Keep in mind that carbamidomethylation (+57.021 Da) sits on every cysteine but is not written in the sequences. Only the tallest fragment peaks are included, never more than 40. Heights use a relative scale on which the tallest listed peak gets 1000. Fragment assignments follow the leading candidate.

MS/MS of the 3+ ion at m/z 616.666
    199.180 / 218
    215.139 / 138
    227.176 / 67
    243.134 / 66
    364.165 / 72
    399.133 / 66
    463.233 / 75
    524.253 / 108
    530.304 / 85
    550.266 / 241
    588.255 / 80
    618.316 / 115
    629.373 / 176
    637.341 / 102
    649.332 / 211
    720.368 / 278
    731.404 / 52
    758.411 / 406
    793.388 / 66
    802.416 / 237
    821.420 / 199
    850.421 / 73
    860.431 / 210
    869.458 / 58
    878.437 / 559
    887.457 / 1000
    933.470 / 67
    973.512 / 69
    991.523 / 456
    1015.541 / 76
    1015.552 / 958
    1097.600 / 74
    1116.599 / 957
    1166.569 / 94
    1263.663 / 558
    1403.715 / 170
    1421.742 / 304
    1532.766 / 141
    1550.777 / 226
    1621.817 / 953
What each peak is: 530.304 (y_4) | 629.373 (y_5) | 758.411 (y_6) | 887.457 (y_7) | 1015.552 (y_8) | 1116.599 (y_9) | 1263.663 (y_10) | 1421.742 (y_12) | 1550.777 (y_13) | 1621.817 (y_14) | 227.176 (b_2) | 1403.715 (y_12-H2O) | 1532.766 (y_13-H2O) | 199.180 (a_2)
Match: LIAEGTFTKEEVQQVR
How sure: 99%
Mods: none; Share of listed intensity explained: 62%; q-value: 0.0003; From protein: 2-oxoglutarate dehydrogenase, mitochondrial (CHLRE_12g537200v5, A0A2K3D581); Taxon: Chlamydomonas reinhardtii; Measured neutral mass: 1846.976 Da; Order taken from the database: G5-T6, Q13-R16

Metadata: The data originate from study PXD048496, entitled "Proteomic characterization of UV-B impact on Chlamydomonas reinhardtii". Taxonomy: Chlamydomonas reinhardtii. Sample conditions: material: cells, membrane-enriched pellet; treatment: control (UV-B blocked); time: 16 h; medium: High Salt Medium. Proteins were digested with trypsin. Mass spectrometer: Q Exactive HF.